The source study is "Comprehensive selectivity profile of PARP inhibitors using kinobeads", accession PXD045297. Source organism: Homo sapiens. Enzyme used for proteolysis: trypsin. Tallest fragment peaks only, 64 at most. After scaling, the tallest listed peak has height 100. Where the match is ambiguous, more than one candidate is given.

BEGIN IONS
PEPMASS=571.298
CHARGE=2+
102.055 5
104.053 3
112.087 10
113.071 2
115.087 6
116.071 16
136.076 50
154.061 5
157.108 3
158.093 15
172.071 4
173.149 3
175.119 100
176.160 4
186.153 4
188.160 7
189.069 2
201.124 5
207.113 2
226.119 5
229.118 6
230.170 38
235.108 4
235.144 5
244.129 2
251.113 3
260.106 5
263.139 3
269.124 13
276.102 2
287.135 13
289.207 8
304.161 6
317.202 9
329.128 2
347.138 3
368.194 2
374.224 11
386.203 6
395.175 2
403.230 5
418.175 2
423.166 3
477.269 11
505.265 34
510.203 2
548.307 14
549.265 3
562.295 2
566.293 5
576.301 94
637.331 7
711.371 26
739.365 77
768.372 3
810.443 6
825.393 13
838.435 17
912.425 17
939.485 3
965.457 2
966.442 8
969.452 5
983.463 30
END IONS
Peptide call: (+229.16)-SGMAYVER 99%
Modified residues: a TMT 6/10/11-plex tag on the N-terminus; Backbone bonds with an ion: 7 of 7; From protein: Proto-oncogene tyrosine-protein kinase Src (SRC, P12931); Stretches of unproven order: none
Marked peaks: y1 (175.12), b4 (576.30), b5 (739.37), imm Y (136.08), intact tag (230.17), b3 (505.27), a5 (711.37), b6 (838.44), y1-17 (158.09), a4 (548.31), y7 (825.39), y2-17 (287.14), a3 (477.27), b2 (374.22), imm R-17 (112.09), b1 (317.20), a1 (289.21), y5 (637.33), internal VE (229.12), y3-17 (386.20), a6 (810.44), y2 (304.16), imm E (102.06), y4 (566.29), internal YV-28 (235.14), internal GMA (260.11), y3 (403.23), internal VE-28 (201.12), internal AY (235.11), internal YV (263.14), y1-18 (157.11), imm M (104.05), y4-17 (549.27), y6 (768.37), internal AY-28 (207.11), precursor-18^2 (562.30), internal GM (189.07)